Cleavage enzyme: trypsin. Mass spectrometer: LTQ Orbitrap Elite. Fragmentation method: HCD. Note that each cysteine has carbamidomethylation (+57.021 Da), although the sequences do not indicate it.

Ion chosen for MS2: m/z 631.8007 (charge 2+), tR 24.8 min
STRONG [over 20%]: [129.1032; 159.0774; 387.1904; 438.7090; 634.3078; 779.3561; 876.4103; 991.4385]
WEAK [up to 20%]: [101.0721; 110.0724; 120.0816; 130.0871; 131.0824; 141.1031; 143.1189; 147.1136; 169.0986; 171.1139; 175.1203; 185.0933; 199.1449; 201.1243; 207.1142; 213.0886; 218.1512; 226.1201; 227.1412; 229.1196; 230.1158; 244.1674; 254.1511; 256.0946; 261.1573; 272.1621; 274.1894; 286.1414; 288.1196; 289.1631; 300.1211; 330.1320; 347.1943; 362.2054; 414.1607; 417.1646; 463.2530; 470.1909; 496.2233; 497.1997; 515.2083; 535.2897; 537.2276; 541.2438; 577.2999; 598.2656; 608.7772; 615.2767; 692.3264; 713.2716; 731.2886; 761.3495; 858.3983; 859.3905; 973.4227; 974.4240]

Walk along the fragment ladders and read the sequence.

At charge 2+, a precursor m/z of 631.8007 gives a neutral mass of 1261.587 Da.

y series, read from the C-terminus, beginning at water plus a proton (19.018):
y1 147.1136: +128.0958 = K
y2 261.1573: +114.0437 = N
y3 362.2054: +101.0481 = T
y4 463.2530: +101.0476 = T
y5 577.2999: +114.0469 = N
y6 692.3264: +115.0265 = D
y7 779.3561: +87.0297 = S
y8 876.4103: +97.0542 = P
y9 991.4385: +115.0282 = D
MH+ - last y ion: 271.16 = a gap that this step does not resolve

In the b series, reading runs from the N-terminus and begins at a proton (1.007):
b2 159.0774: +158.0701 = a gap that fits A + S, or G + T (order open)
b3 272.1621: +113.0847 = L/I
b4 387.1904: +115.0283 = D

Putting the steps together: [158.0701 Da]LDPSDNTTNK. This is not a full sequence. Read L as L or I.

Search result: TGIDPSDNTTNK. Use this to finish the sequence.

TG weighs 158.069, for the gap of 158.0701.
The whole peptide comes to 1261.579 Da, against 1261.587 measured.

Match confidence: 0.99
Assigned peaks:
m/z 129.1032: y1-H2O
m/z 130.0871: y1-NH3
m/z 131.0824: a2
m/z 143.1189: internal-GI-CO
m/z 147.1136: y1
m/z 159.0774: b2
m/z 171.1139: internal-GI
m/z 185.0933: internal-PS
m/z 201.1243: internal-ID-CO
m/z 213.0886: internal-DP
m/z 229.1196: internal-ID
m/z 244.1674: a3
m/z 254.1511: b3-H2O
m/z 261.1573: y2
m/z 272.1621: b3
m/z 286.1414: internal-GID
m/z 300.1211: internal-DPS
m/z 362.2054: y3
m/z 387.1904: b4
m/z 438.7090: y8++
m/z 463.2530: y4
m/z 496.2233: y9++
m/z 577.2999: y5
m/z 692.3264: y6
m/z 761.3495: y7-H2O
m/z 779.3561: y7
m/z 858.3983: y8-H2O
m/z 859.3905: y8-NH3
m/z 876.4103: y8
m/z 973.4227: y9-H2O
m/z 991.4385: y9